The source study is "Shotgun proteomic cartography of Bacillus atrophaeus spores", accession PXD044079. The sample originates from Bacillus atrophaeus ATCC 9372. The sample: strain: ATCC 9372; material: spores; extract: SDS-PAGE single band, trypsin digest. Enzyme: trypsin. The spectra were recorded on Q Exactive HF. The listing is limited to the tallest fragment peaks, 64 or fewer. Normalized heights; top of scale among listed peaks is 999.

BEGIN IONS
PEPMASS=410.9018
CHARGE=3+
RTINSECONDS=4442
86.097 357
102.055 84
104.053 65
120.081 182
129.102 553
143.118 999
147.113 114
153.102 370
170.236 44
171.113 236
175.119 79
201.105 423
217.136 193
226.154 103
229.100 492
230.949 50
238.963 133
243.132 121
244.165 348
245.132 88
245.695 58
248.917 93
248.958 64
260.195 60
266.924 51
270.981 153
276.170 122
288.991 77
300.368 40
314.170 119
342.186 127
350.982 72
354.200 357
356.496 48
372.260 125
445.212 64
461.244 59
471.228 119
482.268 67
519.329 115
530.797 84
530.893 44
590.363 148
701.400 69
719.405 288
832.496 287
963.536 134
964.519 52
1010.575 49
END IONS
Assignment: AVPMIEAFKPK [secure, 99%]
Molecular formula: C58H95N13O14S
Calculated monoisotopic mass: 1229.6842 Da
Precursor mass error: -0.5 ppm
Share of listed intensity explained: 85%
Protein match: 1-deoxy-D-xylulose 5-phosphate reductoisomerase (dxr, A0ABM5LWK5)
Residues: 42-52
Taxon: Bacillus atrophaeus
Neutral mass: 1229.684 Da
Order not shown by the fragments: A1-V2
Labelled peaks: 143.118 -> a2 | 129.102 -> y1-H2O | 229.100 -> int. PM | 201.105 -> int. PM-CO | 153.102 -> b2-H2O | 354.200 -> y9^3 | 86.097 -> imm L/I | 244.165 -> y2 | 719.405 -> y6 | 832.496 -> y7 | 171.113 -> b2 | 217.136 -> int. MI-CO | 120.081 -> imm F | 590.363 -> y5 | 963.536 -> y8 | 342.186 -> int. PMI | 372.260 -> y3 | 276.170 -> int. FK | 243.132 -> int. IE | 314.170 -> int. IEA | 471.228 -> int. PMIE | 519.329 -> y4 | 147.113 -> y1 | 226.154 -> y2-H2O | 245.132 -> int. MI | 102.055 -> imm E | 530.797 -> y9^2 | 701.400 -> y6-H2O | 482.268 -> y8^2 | 104.053 -> imm M | 445.212 -> int. MIEA